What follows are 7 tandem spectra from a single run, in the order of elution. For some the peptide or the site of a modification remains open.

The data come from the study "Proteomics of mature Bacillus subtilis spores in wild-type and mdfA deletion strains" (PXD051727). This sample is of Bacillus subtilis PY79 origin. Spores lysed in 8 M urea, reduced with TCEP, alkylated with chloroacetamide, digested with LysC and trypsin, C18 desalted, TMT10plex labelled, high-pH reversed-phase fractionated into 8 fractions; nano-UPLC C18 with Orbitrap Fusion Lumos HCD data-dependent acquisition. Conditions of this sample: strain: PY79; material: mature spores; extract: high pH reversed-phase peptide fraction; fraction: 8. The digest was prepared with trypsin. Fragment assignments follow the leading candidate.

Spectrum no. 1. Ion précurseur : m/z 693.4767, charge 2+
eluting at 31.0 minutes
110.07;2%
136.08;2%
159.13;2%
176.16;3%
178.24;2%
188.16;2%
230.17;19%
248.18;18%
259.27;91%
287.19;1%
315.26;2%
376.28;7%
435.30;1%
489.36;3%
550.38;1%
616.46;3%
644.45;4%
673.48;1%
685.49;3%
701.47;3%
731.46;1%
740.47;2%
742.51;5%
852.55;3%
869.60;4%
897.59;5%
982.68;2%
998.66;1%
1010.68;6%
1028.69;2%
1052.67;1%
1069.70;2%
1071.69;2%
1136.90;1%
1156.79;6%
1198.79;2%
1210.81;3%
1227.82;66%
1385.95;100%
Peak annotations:
376.28  y1
489.36  y2
685.49  y4
742.51  y5
550.38  y6^2
287.19  b1
644.45  b2
701.47  b3
897.59  b5
1010.68  b6
616.46  a2
673.48  a3
869.60  a5
982.68  a6
1385.95  parent
230.17  whole tag
Assignment: [TMT6plex]-GK[TMT6plex]GPVLK[TMT6plex], high, 90%
Theoretical neutral mass: 1384.9375 Da
Matched intensity: 44%
From protein: DNA topoisomerase 1 (topA, P39814)

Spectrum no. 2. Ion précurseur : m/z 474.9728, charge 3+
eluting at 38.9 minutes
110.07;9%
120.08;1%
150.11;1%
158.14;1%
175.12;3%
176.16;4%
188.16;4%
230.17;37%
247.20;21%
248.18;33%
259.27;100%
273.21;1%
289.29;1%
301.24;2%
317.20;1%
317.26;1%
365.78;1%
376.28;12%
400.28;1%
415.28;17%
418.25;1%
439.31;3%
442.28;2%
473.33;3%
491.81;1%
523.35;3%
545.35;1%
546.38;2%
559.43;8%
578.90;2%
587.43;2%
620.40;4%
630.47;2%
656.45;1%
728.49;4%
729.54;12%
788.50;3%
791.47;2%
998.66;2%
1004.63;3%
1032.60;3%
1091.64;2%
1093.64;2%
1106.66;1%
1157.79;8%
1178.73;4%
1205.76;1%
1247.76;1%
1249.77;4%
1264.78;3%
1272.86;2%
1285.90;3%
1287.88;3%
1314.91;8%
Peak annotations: -
Assignment: no peptide assigned

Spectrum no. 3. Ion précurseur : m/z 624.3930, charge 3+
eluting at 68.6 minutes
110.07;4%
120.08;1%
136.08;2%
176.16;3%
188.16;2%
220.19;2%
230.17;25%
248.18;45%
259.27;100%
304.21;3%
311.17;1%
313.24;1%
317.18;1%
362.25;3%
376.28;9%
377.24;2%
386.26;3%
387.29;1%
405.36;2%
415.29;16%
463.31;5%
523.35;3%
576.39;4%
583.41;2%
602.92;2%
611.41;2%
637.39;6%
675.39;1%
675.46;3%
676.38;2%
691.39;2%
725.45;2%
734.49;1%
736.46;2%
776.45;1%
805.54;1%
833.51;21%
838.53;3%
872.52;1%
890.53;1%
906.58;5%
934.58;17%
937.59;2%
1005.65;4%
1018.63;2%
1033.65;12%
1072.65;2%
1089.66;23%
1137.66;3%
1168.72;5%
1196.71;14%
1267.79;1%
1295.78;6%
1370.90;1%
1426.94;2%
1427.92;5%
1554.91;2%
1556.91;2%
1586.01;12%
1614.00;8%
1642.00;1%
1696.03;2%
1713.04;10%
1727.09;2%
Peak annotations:
376.28  y1
463.31  y2
576.39  y3
675.46  y4
838.53  y5
937.59  y6
377.24  b1
734.49  b2
805.54  b3
934.58  b4
1033.65  b5
1196.71  b6
1295.78  b7
906.58  a4
1005.65  a5
1168.72  a6
1267.79  a7
120.08  imm F
136.08  imm Y
230.17  whole tag
Assignment: [TMT6plex]-FK[TMT6plex]AEVYVLSK[TMT6plex], very high, 99%
Theoretical neutral mass: 1870.1537 Da
Matched intensity: 28%
From protein: Elongation factor Tu (tuf, P33166)

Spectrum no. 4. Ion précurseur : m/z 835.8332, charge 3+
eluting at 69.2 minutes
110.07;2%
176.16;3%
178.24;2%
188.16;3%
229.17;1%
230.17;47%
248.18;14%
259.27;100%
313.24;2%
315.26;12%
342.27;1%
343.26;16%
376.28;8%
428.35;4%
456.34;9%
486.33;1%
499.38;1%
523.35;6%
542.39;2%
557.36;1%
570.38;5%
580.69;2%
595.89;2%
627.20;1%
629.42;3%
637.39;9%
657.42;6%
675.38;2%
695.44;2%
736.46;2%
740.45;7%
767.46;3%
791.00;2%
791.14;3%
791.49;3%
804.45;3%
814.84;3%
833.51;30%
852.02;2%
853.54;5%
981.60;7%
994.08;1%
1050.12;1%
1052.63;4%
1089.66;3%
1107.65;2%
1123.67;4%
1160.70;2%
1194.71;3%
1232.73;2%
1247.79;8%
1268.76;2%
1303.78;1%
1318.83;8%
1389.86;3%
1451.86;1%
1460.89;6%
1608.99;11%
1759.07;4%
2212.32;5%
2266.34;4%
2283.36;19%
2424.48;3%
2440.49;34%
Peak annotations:
376.28  y1
523.35  y2
637.39  y3
736.46  y4
833.51  y5
595.89  y6^2
1247.79  y7
1318.83  y8
1389.86  y9
695.44  y9^2
343.26  b1
456.34  b2
570.38  b3
657.42  b4
804.45  b5
740.45  b5-64
853.54  b6-64
981.60  b7-64
1052.63  b8-64
1123.67  b9-64
1194.71  b10-64
1608.99  b12-64
315.26  a1
428.35  a2
542.39  a3
629.42  a4
486.33  int. AGK[TMT6plex]
557.36  int. AAGK[TMT6plex]
230.17  whole tag
Assignment: [TMT6plex]-IINSM[Oxidation]LQAAAGK[TMT6plex]PVNFK[TMT6plex], very high, 99%
Theoretical neutral mass: 2504.4757 Da
Matched intensity: 48%
From protein: Global transcriptional regulator CodY (codY, P39779)

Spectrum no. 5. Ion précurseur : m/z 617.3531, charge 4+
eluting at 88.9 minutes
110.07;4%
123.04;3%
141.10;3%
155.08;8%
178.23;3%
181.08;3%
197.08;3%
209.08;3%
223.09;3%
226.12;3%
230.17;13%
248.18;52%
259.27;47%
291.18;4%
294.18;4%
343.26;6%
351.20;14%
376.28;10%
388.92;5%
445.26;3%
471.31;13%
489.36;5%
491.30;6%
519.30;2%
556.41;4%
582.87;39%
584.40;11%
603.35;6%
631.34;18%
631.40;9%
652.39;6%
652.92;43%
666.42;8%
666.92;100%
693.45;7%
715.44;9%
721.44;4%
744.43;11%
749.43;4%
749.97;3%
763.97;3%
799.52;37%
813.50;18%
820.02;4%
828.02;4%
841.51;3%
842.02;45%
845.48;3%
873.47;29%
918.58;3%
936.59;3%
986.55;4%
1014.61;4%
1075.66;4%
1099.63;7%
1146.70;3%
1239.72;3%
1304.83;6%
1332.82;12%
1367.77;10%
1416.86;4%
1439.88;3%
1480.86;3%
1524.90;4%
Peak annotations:
376.28  y1
489.36  y2
799.52  y5
936.59  y6
1239.72  y9
1367.77  y11
1480.86  y12
445.26  b3
631.34  b4
744.43  b5
873.47  b6
986.55  b7
1416.86  y12-64
603.35  a4
845.48  a6
110.07  imm H
230.17  whole tag
Assignment: [TMT6plex]-GTGWIEILGAGM[Oxidation]VHPNVLK[TMT6plex], very high, 99%
Theoretical neutral mass: 2465.3870 Da
Matched intensity: 23%
From protein: Phenylalanine--tRNA ligase alpha subunit (pheS, P17921)

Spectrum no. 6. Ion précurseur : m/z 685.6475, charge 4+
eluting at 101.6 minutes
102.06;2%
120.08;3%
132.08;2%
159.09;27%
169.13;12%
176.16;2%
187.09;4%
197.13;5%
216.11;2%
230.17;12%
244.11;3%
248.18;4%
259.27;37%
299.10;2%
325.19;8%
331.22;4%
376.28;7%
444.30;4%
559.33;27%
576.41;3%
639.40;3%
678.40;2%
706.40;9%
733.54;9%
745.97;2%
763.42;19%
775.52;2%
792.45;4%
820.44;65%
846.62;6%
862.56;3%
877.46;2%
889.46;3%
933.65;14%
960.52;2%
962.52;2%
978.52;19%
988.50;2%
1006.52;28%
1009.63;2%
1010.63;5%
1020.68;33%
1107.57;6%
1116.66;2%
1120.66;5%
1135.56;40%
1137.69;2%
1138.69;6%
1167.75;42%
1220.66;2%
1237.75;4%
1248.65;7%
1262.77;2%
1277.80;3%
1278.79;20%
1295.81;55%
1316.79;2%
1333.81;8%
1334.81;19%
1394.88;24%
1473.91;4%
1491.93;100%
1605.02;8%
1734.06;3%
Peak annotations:
376.28  y1
733.54  y2
846.62  y3
933.65  y4
1020.68  y5
1167.75  y6
1295.81  y7
1394.88  y8
1491.93  y9
1605.02  y10
1734.06  y11
331.22  b1
444.30  b2
559.33  b3
706.40  b4
763.42  b5
820.44  b6
1006.52  b7
1135.56  b8
1248.65  b9
1277.80  y7-18
1278.79  y7-17
639.40  y7-18^2
1473.91  y9-18
678.40  a4
792.45  a6
978.52  a7
1107.57  a8
1220.66  a9
169.13  int. PV-28
197.13  int. PV
216.11  int. GW-28
244.11  int. GW
325.19  int. PVQ
102.06  imm E
120.08  imm F
159.09  imm W
230.17  whole tag
Assignment: [TMT6plex]-TIDFGGWELPVQFSSIK[TMT6plex]K[TMT6plex], very high, 99%
Theoretical neutral mass: 2738.5616 Da
Matched intensity: 83%
From protein: Aminomethyltransferase (gcvT, P54378)

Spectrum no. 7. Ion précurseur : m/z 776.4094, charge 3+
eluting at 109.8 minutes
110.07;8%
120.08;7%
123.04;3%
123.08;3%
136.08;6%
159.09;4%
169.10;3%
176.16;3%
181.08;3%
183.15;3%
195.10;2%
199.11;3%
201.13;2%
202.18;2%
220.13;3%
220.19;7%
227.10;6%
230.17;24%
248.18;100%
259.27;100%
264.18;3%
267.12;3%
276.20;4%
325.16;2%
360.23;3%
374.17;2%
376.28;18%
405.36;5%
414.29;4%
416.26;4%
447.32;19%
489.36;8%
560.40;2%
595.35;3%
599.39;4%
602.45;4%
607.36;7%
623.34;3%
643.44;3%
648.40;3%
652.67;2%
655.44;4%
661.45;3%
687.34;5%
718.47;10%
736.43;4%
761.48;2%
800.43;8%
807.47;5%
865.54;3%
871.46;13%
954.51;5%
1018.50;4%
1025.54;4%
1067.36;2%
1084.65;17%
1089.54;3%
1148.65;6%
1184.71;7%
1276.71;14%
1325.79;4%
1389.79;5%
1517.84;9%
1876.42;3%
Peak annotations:
376.28  y1
447.32  y2
560.40  y3
661.45  y4
718.47  y5
865.54  y6
687.34  b3
800.43  b4
871.46  b5
1018.50  b6
1089.54  b7
643.44  y4-18
623.34  b3-64
736.43  b4-64
807.47  b5-64
954.51  b6-64
1025.54  b7-64
120.08  imm F
136.08  imm Y
230.17  whole tag
Assignment: [TMT6plex]-M[Oxidation]FYLAM[Oxidation]APEFFGTIAK[TMT6plex], very high, 99%
Theoretical neutral mass: 2326.2147 Da
Matched intensity: 28%
From protein: Glucose-6-phosphate 1-dehydrogenase (zwf, P54547)